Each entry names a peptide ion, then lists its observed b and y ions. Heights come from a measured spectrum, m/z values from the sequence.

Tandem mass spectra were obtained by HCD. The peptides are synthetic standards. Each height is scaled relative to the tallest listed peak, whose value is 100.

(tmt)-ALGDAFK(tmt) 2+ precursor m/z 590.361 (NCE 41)
[879.514,25%] "y6" | [804.445,15%] "b6" | [766.430,28%] "y5" | [709.408,11%] "y4" | [657.377,30%] "b5" | [594.381,69%] "y3"
[586.340,100%] "b4" | [523.344,26%] "y2" | [471.313,12%] "b3" | [440.260,1%] "y6++" | [414.291,28%] "b2" | [376.276,50%] "y1"
[301.207,76%] "b1"

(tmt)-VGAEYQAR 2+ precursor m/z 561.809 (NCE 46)
[877.462,7%] "b6" | [794.379,22%] "y7" | [749.403,22%] "b5" | [737.358,6%] "y6" | [666.321,5%] "y5" | [586.340,93%] "b4"
[537.278,26%] "y4" | [457.297,44%] "b3" | [386.260,25%] "b2" | [374.215,6%] "y3" | [329.239,18%] "b1" | [246.156,10%] "y2"
[175.119,100%] "y1"

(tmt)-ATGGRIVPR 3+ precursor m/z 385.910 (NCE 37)
[516.298,40%] "b4" | [484.324,68%] "y4" | [459.276,32%] "b3" | [442.779,25%] "b7++" | [428.262,61%] "y8++" | [402.255,25%] "b2"
[393.245,29%] "b6++" | [377.738,7%] "y7++" | [371.240,56%] "y3" | [349.227,3%] "y6++" | [336.703,100%] "b5++" | [320.716,4%] "y5++"
[301.207,29%] "b1" | [272.172,79%] "y2" | [175.119,92%] "y1" | [136.589,1%] "y2++"

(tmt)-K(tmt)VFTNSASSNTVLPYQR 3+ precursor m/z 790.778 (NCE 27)
[1164.601,17%] "y10" | [904.520,50%] "b13++" | [876.494,17%] "y7" | [847.978,50%] "b12++" | [798.443,67%] "b11++" | [775.446,33%] "y6"
[747.919,50%] "b10++" | [690.898,33%] "b9++" | [676.378,50%] "y5" | [647.382,50%] "b8++" | [603.866,83%] "b7++" | [568.347,50%] "b6++"
[563.294,100%] "y4" | [524.831,33%] "b5++" | [467.810,17%] "b4++" | [417.286,17%] "b3++" | [175.119,17%] "y1"

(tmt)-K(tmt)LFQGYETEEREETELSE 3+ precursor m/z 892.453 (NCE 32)
[1700.713,5%] "y14" | [1480.629,7%] "y12" | [1351.586,13%] "y11" | [1324.767,4%] "b7" | [1264.650,5%] "b17++" | [1221.134,27%] "b16++"
[1195.724,4%] "b6" | [1164.592,87%] "b15++" | [1121.496,16%] "y9" | [1100.070,9%] "b14++" | [1049.547,16%] "b13++" | [1032.661,4%] "b5"
[992.453,11%] "y8" | [975.639,7%] "b4" | [920.504,5%] "b11++" | [847.581,13%] "b3" | [842.453,20%] "b10++" | [777.932,36%] "b9++"
[713.411,27%] "b8++" | [700.512,11%] "b2" | [662.887,60%] "b7++" | [598.366,42%] "b6++" | [587.428,24%] "b1" | [516.834,49%] "b5++"
[488.323,78%] "b4++" | [477.219,2%] "y4" | [424.294,67%] "b3++" | [350.760,36%] "b2++" | [348.177,11%] "y3" | [294.218,22%] "b1++"
[235.092,100%] "y2" | [148.060,42%] "y1"

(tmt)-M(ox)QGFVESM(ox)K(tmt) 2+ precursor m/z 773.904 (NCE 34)
[1170.603,7%] "y8" | [1042.544,10%] "y7" | [1024.497,4%] "b7" | [985.523,4%] "y6" | [937.465,13%] "b6" | [838.454,9%] "y5"
[808.422,17%] "b5" | [739.386,20%] "y4" | [610.343,40%] "y3" | [562.286,13%] "b3" | [523.311,15%] "y2" | [505.264,27%] "b2"
[377.206,82%] "b1" | [376.276,100%] "y1"

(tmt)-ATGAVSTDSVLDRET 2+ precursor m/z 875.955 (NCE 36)
[1450.702,17%] "y14" | [1349.654,15%] "y13" | [1346.700,17%] "b12" | [1221.596,11%] "y11" | [1122.527,16%] "y10" | [1118.589,15%] "b10"
[1019.521,24%] "b9" | [932.489,70%] "b8" | [819.421,100%] "y7" | [751.904,26%] "b13++" | [716.414,22%] "b6" | [633.320,14%] "y5"
[629.382,59%] "b5" | [530.314,54%] "b4" | [520.236,20%] "y4" | [459.276,20%] "b3" | [405.209,95%] "y3" | [402.255,24%] "b2"
[301.207,59%] "b1"

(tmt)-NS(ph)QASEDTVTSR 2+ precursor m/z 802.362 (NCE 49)
[1093.512,2%] "y10" | [965.453,5%] "y9" | [894.416,5%] "y8" | [807.384,4%] "y7" | [710.307,3%] "b4" | [678.342,12%] "y6"
[639.270,2%] "b3" | [563.315,90%] "y5" | [511.211,3%] "b2" | [462.267,16%] "y4" | [363.199,20%] "y3" | [344.213,85%] "b1"
[262.151,32%] "y2" | [175.119,100%] "y1"

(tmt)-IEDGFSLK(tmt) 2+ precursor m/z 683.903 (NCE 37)
[1024.551,44%] "y7" | [991.530,17%] "b7" | [895.509,27%] "y6" | [878.446,34%] "b6" | [791.414,24%] "b5" | [780.482,88%] "y5"
[723.460,9%] "y4" | [644.345,18%] "b4" | [587.324,100%] "b3" | [576.392,33%] "y3" | [489.360,23%] "y2" | [472.297,34%] "b2"
[376.276,67%] "y1" | [343.254,50%] "b1"